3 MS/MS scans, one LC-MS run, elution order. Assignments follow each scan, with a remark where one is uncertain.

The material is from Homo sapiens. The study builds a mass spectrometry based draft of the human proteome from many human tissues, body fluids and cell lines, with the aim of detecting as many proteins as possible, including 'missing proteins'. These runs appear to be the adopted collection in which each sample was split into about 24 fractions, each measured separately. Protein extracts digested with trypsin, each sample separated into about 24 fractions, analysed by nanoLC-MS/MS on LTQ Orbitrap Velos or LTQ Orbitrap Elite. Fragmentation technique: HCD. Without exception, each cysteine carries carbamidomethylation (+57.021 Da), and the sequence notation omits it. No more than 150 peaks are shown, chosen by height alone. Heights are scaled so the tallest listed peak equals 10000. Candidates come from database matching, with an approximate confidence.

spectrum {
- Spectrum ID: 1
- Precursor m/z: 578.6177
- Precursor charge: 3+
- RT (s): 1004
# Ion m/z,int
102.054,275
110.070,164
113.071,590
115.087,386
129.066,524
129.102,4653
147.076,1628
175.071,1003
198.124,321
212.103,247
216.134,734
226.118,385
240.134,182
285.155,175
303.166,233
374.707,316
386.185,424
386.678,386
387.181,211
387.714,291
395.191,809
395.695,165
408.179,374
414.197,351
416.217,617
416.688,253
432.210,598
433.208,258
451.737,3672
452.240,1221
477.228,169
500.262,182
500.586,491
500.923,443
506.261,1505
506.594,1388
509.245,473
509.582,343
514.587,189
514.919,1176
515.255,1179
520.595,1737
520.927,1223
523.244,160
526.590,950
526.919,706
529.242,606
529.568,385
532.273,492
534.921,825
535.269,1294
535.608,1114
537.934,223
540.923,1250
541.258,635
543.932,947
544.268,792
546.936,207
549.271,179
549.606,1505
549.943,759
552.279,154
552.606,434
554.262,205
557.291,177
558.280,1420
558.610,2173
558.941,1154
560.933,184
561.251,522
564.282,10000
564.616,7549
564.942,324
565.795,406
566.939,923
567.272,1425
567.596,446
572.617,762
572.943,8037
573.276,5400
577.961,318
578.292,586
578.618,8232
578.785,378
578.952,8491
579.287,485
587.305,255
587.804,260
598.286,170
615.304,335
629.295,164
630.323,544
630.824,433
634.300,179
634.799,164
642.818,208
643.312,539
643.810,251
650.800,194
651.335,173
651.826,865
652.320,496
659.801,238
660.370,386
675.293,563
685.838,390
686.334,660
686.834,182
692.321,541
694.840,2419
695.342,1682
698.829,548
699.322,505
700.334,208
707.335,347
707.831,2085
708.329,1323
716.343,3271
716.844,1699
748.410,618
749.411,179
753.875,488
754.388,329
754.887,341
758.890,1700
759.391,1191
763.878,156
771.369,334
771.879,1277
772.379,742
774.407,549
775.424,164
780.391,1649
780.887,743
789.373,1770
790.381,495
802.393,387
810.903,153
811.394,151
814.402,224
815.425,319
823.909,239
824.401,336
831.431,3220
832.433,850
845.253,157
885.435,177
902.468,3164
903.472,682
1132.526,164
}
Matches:
1. SSKEEN(deam)RAGNKREDL (confidence 65%)
2. SSKEENR(cit)AGNKREDL (confidence 35%)
Precursor neutral mass: 1732.831 Da
Assignments, taking the likeliest candidate: 102.054 = imm. E, 147.076 = a2, 175.071 = b2, 285.155 = b3-H2O, 303.166 = b3, 387.714 = y6(2+), 408.179 = b7-NH3(2+), 414.197 = b4-H2O, 416.217 = y7(2+), 416.688 = b7(2+), 432.210 = b4, 451.737 = y8(2+), 452.240 = y8(2+)+i, 520.595 = y13(3+), 520.927 = y13(3+)+i, 532.273 = y4, 549.606 = y14(3+), 549.943 = y14(3+)+i, 561.251 = b5, 572.617 = p-H2O(3+), 572.943 = p-NH3(3+), 573.276 = p-NH3(3+)+i, 578.618 = p(3+), 578.952 = p(3+)+i, 579.287 = p(3+)+2i, 587.305 = y10(2+), 587.804 = y10(2+)+i, 642.818 = y11-H2O(2+), 643.312 = y11-NH3(2+), 643.810 = y11-NH3(2+)+i, 651.826 = y11(2+), 660.370 = y5, 707.335 = y12-H2O(2+), 707.831 = y12-NH3(2+), 708.329 = y12-NH3(2+)+i, 716.343 = y12(2+), 716.844 = y12(2+)+i, 771.879 = y13-NH3(2+), 772.379 = y13-NH3(2+)+i, 774.407 = y6, 780.391 = y13(2+), 780.887 = y13(2+)+i, 814.402 = y7-NH3, 823.909 = y14(2+), 831.431 = y7, 832.433 = y7+i, 885.435 = y8-NH3, 902.468 = y8, 903.472 = y8+i

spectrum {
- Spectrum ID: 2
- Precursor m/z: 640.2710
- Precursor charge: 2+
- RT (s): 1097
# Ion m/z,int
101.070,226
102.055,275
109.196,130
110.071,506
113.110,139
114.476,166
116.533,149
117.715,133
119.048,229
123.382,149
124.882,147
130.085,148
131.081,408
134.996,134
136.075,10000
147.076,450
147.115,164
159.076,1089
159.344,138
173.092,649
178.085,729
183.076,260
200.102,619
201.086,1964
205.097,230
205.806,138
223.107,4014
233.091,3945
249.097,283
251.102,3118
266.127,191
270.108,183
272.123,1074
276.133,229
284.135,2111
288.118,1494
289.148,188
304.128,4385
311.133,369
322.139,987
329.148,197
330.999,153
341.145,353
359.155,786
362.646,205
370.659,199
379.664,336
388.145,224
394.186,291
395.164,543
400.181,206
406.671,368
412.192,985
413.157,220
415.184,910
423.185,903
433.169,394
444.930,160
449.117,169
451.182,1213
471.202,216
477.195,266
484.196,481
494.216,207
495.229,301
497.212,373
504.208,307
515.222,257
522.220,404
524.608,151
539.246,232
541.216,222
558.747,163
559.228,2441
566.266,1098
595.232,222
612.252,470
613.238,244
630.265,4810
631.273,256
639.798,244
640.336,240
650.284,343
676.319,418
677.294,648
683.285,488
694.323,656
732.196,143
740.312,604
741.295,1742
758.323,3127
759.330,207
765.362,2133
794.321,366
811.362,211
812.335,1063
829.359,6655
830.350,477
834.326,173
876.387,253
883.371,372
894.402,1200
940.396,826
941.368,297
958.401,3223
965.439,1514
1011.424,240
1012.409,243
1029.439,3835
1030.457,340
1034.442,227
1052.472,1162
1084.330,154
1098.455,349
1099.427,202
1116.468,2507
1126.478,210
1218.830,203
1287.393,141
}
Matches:
1. YSAEAQAM(ox)QHQ (confidence 99%)
Mods: oxidation on M8 | Error: -1.9 ppm | Bond coverage: 10 of 10 | Precursor neutral mass: 1278.527 Da
Assignments: 101.070 = imm. Q, 102.055 = imm. E, 110.071 = imm. H, 131.081 = internal SA-CO, 136.075 = imm. Y, 147.076 = y1, 159.076 = internal SA, 173.092 = internal AE-CO, 183.076 = internal AE-H2O, 200.102 = internal AQ, 201.086 = internal AE, 223.107 = a2, 233.091 = b2-H2O, 251.102 = b2, 270.108 = internal SAE-H2O, 272.123 = internal AEA, 284.135 = y2, 288.118 = internal SAE, 304.128 = b3-H2O, 322.139 = b3, 359.155 = internal SAEA, 379.664 = y6(2+), 394.186 = y3-H2O, 395.164 = y3-NH3, 400.181 = internal AEAQ, 406.671 = y7-NH3(2+), 412.192 = y3, 413.157 = internal M(ox)QH, 415.184 = y7(2+), 423.185 = a4, 433.169 = b4-H2O, 451.182 = b4, 484.196 = internal AM(ox)QH, 495.229 = y4-CH4SO, 504.208 = b5-H2O, 515.222 = y9(2+), 522.220 = b5, 541.216 = y4-H2O, 559.228 = y4, 566.266 = y5-CH4SO, 613.238 = y5-NH3, 630.265 = y5, 631.273 = y5+i, 694.323 = y6-CH4SO, 741.295 = y6-NH3, 758.323 = y6, 759.330 = y6+i, 765.362 = y7-CH4SO, 812.335 = y7-NH3, 829.359 = y7, 894.402 = y8-CH4SO, 940.396 = y8-H2O, 941.368 = y8-NH3, 958.401 = y8, 965.439 = y9-CH4SO, 1011.424 = y9-H2O, 1012.409 = y9-NH3, 1029.439 = y9, 1052.472 = y10-CH4SO, 1098.455 = y10-H2O, 1116.468 = y10

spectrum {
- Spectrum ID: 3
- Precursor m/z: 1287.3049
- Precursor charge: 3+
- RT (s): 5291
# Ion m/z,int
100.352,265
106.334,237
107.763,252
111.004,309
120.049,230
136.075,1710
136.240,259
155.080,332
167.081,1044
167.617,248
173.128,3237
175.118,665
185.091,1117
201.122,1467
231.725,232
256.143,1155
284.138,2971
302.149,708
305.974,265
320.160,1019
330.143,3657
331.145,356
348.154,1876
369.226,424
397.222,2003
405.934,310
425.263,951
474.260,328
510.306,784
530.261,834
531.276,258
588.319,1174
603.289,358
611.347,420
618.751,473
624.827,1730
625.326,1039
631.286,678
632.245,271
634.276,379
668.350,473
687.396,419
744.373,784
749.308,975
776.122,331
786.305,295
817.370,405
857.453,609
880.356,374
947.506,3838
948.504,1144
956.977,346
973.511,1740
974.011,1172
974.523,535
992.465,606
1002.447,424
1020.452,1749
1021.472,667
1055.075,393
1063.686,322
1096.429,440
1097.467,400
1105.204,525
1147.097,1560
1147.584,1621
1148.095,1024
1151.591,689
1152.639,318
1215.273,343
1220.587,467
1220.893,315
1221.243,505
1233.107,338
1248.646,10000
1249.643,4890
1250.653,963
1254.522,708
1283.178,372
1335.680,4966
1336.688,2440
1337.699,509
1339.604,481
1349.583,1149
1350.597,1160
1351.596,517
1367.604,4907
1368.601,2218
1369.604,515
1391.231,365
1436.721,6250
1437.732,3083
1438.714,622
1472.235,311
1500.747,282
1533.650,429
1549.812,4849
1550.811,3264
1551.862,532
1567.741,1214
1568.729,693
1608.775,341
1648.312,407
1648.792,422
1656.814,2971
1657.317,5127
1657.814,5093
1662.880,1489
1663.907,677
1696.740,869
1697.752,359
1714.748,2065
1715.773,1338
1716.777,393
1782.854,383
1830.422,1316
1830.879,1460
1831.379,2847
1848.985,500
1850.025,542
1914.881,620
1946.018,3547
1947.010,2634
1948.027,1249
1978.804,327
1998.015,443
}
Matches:
1. TVPSYPGNTYTDTGLPSYPWILTSPGFPYVYHIR (confidence 99%)
Mods: none | Error: -0.1 ppm | Bond coverage: 17 of 33 | Precursor neutral mass: 3858.893 Da
Assignments: 136.075 = imm. Y, 155.080 = internal PG, 167.081 = internal PS-H2O, 173.128 = a2, 175.118 = y1, 185.091 = internal PS, 201.122 = b2, 256.143 = internal PW-CO, 284.138 = internal PW, 302.149 = internal PGF, 330.143 = internal PSY-H2O, 331.145 = internal PSY-H2O+i, 348.154 = internal PSY, 397.222 = internal PWI, 425.263 = y3, 474.260 = y7(2+), 510.306 = internal PWIL, 530.261 = b5-H2O, 588.319 = y4, 624.827 = y10(2+), 625.326 = y10(2+)+i, 631.286 = internal PSYPW, 634.276 = internal PGNTYT, 668.350 = y11(2+), 687.396 = y5, 744.373 = internal PSYPWI, 947.506 = y7, 948.504 = y7+i, 973.511 = y16(2+), 974.011 = y16(2+)+i, 1147.097 = y19(2+), 1151.591 = y9, 1220.587 = y32(3+), 1248.646 = y10, 1249.643 = y10+i, 1250.653 = y10+2i, 1335.680 = y11, 1336.688 = y11+i, 1337.699 = y11+2i, 1436.721 = y12, 1437.732 = y12+i, 1472.235 = y25(2+), 1549.812 = y13, 1550.811 = y13+i, 1567.741 = b15, 1648.312 = y29-NH3(2+), 1656.814 = y29(2+), 1657.317 = y29(2+)+i, 1657.814 = y29(2+)+2i, 1662.880 = y14, 1830.422 = y32(2+), 1848.985 = y15, 1914.881 = b18, 1946.018 = y16, 1947.010 = y16+i, 1948.027 = y16+2i